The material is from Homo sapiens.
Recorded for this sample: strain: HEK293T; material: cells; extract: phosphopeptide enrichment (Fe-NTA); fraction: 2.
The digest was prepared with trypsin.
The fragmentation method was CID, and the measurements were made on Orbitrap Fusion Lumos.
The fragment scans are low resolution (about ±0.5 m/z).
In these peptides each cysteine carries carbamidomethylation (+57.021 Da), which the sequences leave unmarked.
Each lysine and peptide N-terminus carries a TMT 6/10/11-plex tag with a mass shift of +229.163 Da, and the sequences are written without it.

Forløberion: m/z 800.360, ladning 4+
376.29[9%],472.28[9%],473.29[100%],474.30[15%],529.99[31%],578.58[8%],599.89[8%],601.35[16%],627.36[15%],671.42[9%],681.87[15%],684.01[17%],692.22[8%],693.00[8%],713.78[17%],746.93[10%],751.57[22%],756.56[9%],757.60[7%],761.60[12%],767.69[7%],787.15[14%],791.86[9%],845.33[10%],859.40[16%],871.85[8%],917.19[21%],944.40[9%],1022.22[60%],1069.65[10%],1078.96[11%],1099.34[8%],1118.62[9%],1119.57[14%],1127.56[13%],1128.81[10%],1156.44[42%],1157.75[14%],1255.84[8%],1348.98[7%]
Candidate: ENGAS[Phospho]ESGDPLDEDDVDTVVDEQPK
Confidence: tentative
Next best: ENGASES[Phospho]GDPLDEDDVDTVVDEQPK (tentative)
The fragments leave the site open.
Protein match: Isoform 3 of Ligand-dependent corepressor (LCOR, Q96JN0-3)
Observed mass: 3197.411 Da
Ion assignments, assuming the first:
* 376.29 = y1
* 473.29 = y2 or b2
* 529.99 = b3 or b9-H3PO4^2
* 601.35 = y3 or b4
* 627.36 = b10^2
* 692.22 = b12-H3PO4^2
* 845.33 = y5
* 859.40 = y13^2
* 871.85 = b15-H3PO4^2
* 917.19 = y14^2
* 944.40 = y6
* 1022.22 = y16^2
* 1069.65 = b18-H2O^2
* 1127.56 = y8-NH3
* 1128.81 = b20-H3PO4^2
* 1156.44 = b9